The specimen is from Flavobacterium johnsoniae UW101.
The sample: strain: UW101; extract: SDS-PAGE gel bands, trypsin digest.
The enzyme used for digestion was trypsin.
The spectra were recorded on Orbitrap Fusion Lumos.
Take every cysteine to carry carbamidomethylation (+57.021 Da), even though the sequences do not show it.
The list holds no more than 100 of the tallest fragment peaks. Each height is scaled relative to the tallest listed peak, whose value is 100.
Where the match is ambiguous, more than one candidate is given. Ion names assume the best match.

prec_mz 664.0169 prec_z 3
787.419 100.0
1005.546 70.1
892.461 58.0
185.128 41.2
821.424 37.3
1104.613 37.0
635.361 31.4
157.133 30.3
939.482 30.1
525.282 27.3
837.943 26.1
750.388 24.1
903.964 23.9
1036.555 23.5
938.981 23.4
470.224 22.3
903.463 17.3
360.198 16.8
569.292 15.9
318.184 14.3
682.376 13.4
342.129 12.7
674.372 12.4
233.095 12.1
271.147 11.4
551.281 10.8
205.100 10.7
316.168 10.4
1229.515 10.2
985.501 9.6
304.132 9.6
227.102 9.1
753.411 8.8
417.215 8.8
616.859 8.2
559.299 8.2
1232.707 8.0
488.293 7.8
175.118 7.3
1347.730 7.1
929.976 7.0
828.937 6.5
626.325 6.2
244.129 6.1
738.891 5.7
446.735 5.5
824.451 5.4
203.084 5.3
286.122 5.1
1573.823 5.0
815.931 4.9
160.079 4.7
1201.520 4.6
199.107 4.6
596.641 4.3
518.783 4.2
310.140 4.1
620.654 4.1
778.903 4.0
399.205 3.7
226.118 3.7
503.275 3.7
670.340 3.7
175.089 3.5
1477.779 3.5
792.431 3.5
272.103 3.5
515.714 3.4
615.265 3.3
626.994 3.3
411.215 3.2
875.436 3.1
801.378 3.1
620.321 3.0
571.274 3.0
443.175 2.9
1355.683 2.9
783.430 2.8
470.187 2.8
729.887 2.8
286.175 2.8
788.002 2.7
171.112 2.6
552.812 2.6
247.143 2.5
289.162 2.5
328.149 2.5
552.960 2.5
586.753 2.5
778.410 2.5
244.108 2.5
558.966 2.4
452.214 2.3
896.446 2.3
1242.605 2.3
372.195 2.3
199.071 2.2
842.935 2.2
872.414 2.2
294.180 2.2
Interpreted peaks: 175.118: y1, 289.162: y2, 360.198: y3, 488.293: y4, 635.361: y5, 318.184: y5²⁺, 750.388: y6, 821.424: y7, 411.215: y7²⁺, 892.461: y8, 446.735: y8²⁺, 1005.546: y9, 503.275: y9²⁺, 1104.613: y10, 552.812: y10²⁺, 1232.707: y11, 616.859: y11²⁺, 1347.730: y12, 674.372: y12²⁺, 738.891: y13²⁺, 1573.823: y14, 787.419: y14²⁺, 837.943: y15²⁺, 558.966: y15³⁺, 903.463: y16²⁺, 938.981: y17²⁺, 626.325: y17³⁺, 185.128: b2, 316.168: b3, 417.215: b4, 985.501: b9, 1355.683: b13, 815.931: b15²⁺, 875.436: y8-NH3, 729.887: y13-H2O²⁺, 778.410: y14-H2O²⁺, 778.903: y14-NH3²⁺, 828.937: y15-H2O²⁺, 929.976: y17-H2O²⁺, 399.205: b4-H2O, 842.935: b16-NH3²⁺, 157.133: a2, 171.112: int TP-CO, 175.089: int AM-CO, 199.107: int TP, 203.084: int AM, 205.100: int MT-CO, 227.102: int PE, 233.095: int MT, 244.129: int DK, 286.122: int AMT-H2O, 304.132: int AMT, 310.140: int TPE-H2O, 328.149: int TPE, 342.129: int PED, 443.175: int TPED, 470.224: int PEDK, 569.292: int PEDKV, 682.376: int PEDKVL, 903.964: y16²⁺ isotope, 939.482: y17²⁺ isotope
Match: IAMTPEDKVLAADFKANR
Estimated confidence: 99%
PTMs: none | Chemical formula: C87H144N24O27S | Mass error: -3.3 ppm | Share of listed intensity explained: 81% | Bonds covered: 17 of 17 | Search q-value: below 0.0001 | Protein: Peptidase subfamily M23B-like protein (Fjoh_1067, A5FL26) | Location: 270-287 | Organism: Flavobacterium johnsoniae | Precursor neutral mass: 1989.029 Da